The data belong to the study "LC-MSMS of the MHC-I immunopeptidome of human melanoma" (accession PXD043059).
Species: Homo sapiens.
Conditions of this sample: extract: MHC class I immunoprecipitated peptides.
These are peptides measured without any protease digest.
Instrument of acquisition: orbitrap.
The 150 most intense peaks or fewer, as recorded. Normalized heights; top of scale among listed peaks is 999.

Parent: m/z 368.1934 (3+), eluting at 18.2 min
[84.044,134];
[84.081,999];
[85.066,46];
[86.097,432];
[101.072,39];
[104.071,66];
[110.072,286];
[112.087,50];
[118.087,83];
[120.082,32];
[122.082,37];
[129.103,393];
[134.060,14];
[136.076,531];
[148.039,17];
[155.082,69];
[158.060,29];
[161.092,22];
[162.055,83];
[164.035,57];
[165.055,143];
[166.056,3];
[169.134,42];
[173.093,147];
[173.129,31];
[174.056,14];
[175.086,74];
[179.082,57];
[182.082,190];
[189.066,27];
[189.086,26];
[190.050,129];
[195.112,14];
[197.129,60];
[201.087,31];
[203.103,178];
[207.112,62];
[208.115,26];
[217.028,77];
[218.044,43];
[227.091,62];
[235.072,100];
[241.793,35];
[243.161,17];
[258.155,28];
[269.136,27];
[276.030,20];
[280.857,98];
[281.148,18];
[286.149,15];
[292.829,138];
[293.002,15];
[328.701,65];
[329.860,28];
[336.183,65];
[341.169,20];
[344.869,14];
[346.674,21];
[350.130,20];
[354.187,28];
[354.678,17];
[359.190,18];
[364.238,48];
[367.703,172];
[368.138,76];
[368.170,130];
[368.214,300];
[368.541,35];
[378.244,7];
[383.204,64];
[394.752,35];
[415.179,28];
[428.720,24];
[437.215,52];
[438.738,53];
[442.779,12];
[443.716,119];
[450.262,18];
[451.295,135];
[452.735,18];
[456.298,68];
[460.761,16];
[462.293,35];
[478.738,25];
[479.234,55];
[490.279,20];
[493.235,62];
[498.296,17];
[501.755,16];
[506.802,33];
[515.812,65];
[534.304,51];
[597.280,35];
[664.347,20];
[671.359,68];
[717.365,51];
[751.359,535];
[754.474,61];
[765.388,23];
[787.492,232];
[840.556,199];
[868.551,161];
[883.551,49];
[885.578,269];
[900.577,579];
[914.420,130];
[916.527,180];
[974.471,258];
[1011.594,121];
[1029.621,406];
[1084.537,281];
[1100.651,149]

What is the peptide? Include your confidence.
{"KTSDHRPVY": "99%"}

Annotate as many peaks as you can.
84.081 = immonium K-17, 110.072 = immonium H, 112.087 = immonium R-17, 136.076 = immonium Y, 182.082 = y_1, 281.148 = y_2, 336.183 = y_5^2, 354.187 = b_6-18^2, 354.678 = b_6-17^2, 415.179 = b_4-17, 437.215 = y_7^2, 452.735 = b_8-17^2, 478.738 = y_8-18^2, 534.304 = y_4, 671.359 = y_5, 974.471 = y_8

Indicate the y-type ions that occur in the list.
y1, y2, y4, y5, y7 and y8.

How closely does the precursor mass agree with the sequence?
A theoretical m/z of 368.1928 puts the error at +1.5 ppm.

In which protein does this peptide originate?
Phosphatidylinositol polyphosphate 5-phosphatase type IV (INPP5E, Q9NRR6), residues 580 to 588.